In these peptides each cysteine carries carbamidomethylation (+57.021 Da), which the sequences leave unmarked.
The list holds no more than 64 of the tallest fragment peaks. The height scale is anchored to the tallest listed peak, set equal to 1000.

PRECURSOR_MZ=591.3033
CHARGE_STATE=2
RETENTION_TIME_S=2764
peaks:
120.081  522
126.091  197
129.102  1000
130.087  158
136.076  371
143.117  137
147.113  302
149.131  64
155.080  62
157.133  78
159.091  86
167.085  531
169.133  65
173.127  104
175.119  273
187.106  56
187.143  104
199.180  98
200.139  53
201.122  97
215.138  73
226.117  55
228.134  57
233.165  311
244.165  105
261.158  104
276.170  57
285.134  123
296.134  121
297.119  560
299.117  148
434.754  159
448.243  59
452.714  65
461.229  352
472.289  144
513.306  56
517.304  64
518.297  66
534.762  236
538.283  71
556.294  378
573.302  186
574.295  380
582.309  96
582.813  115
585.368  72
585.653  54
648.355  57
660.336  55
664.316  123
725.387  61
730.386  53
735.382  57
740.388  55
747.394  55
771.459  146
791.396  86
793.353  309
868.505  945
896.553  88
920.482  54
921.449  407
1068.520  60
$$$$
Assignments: 120.08 immonium F, 129.10 y1-H2O, 130.09 y1-NH3, 147.11 y1, 233.17 a2, 261.16 b2, 448.24 y4, 452.71 y8-NH3 2+, 461.23 y8 2+, 518.30 b4, 534.76 y9 2+, 582.31 prec-H2O 2+, 582.81 prec-H2O 2+ iso1, 664.32 y6, 793.35 y7, 920.48 b8, 921.45 y8, 1068.52 y9
Putative IDs:
#1 LFKESESVDK, firm, 99%
Modified residues: none; Error: -4.7 ppm; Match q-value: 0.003; From protein: Heterogeneous nuclear ribonucleoprotein D0 (HNRNPD, Q14103); Position in protein: 144-153; Species: Homo sapiens; Peptide ends: one end was not made by the enzyme; Stretches of unproven order: S5-E6, S7-V8

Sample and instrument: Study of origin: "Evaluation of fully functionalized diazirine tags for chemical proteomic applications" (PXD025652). Source organism: Homo sapiens. Digested with trypsin. The instrument in this experiment was Orbitrap Fusion Lumos; ions were fragmented by HCD.